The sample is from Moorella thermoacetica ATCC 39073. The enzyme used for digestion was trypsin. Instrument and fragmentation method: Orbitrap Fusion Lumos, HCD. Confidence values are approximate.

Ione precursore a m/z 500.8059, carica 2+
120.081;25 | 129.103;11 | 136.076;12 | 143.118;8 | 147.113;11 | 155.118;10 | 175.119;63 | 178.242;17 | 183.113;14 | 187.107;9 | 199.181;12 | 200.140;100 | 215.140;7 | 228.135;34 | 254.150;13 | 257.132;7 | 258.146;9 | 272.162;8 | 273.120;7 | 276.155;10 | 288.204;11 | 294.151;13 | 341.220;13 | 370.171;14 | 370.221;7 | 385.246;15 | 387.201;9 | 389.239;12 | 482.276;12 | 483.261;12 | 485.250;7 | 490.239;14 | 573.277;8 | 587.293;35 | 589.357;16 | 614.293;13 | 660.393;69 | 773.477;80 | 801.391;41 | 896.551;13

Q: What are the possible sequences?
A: NLIASLIEK
P(correct): 99%

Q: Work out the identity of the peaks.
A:
- y1 +K, 147.113
- y2 +E, 276.155
- y3 +I, 389.239
- y5 +SL, 589.357
- y6 +A, 660.393
- y7 +I, 773.477
- b2 +NL, 228.135
- b3 +I, 341.220
- y1-H2O, 129.103
- y2-H2O, 258.146
- a2, 200.140
- int(IAS-H2O), 254.150
- int(IAS), 272.162
- int(LIAS), 385.246

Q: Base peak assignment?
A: m/z 200.140 = a2; the first 2 residues (NL), charge 1+, minus CO.

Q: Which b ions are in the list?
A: b2 and b3.

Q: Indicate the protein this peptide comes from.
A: DNA replication protein DnaD (Moth_1185, Q2RJ90), residues 77 to 85; the same sequence is also encoded elsewhere (other genes: 1).

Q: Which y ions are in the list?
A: y1, y2, y3, y5, y6 and y7.